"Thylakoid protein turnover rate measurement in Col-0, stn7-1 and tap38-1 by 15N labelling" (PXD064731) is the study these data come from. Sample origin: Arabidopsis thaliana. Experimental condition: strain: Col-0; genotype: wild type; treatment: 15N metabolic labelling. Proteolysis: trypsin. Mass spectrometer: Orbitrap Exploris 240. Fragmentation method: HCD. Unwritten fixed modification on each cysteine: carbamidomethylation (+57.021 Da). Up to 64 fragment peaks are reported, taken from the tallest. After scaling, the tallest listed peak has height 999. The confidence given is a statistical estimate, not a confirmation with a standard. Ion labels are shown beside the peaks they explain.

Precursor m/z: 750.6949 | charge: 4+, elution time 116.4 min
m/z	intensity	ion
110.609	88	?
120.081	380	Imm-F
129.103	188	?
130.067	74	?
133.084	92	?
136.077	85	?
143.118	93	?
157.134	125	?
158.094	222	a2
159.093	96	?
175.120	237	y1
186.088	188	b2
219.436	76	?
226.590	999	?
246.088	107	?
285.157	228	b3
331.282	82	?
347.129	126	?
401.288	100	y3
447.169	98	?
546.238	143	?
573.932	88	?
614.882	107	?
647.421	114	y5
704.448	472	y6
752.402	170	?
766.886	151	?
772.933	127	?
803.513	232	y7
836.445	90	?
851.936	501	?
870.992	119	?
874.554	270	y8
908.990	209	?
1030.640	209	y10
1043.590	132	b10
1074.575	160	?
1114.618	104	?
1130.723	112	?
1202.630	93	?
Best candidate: NAVGEIFKIAAIMNALTLVGVAVGFVLLR - strong, 90%
Mods: none; Chemical formula: C140H235N35O35S; Error: +3.3 ppm; Explained intensity: 38%; Cleavages seen: 10 of 28; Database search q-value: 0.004; Measured neutral mass: 2998.750 Da